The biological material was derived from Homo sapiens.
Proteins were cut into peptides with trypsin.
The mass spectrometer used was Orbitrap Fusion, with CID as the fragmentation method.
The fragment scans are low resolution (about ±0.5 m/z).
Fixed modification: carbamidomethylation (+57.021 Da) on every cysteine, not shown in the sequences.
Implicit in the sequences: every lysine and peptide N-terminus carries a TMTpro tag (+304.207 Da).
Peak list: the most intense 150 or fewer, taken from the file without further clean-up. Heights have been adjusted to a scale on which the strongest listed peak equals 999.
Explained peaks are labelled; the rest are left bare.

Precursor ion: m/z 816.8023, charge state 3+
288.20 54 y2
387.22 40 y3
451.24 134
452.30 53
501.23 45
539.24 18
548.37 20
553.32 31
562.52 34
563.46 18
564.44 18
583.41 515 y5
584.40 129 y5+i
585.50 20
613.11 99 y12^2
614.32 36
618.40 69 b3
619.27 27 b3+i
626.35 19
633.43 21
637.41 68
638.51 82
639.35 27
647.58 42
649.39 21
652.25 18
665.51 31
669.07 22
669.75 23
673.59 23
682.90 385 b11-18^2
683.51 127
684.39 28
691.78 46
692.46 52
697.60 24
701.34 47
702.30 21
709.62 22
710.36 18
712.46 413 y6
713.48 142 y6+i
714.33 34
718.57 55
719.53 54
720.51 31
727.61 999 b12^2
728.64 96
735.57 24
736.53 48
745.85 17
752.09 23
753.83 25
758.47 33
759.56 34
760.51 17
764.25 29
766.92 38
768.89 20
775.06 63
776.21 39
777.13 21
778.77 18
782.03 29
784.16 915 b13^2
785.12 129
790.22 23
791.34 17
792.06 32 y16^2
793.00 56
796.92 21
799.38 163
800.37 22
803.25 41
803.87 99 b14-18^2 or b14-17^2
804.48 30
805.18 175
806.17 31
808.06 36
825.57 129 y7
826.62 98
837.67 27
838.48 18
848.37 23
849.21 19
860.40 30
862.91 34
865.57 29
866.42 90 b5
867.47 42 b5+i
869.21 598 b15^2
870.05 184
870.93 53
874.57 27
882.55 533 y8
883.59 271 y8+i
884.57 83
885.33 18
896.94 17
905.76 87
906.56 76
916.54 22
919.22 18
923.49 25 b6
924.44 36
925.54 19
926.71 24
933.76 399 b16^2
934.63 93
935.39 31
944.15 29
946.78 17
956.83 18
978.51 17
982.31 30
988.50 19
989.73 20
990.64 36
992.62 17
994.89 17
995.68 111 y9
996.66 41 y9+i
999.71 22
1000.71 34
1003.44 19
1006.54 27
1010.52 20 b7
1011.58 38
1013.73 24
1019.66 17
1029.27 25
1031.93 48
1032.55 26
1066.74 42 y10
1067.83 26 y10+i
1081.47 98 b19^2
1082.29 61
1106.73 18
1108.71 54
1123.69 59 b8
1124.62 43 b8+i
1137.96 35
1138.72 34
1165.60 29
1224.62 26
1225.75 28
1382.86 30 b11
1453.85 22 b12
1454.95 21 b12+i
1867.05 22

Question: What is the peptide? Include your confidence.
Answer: VDVTFGSLTSAALGLEPVVLR, probability 99%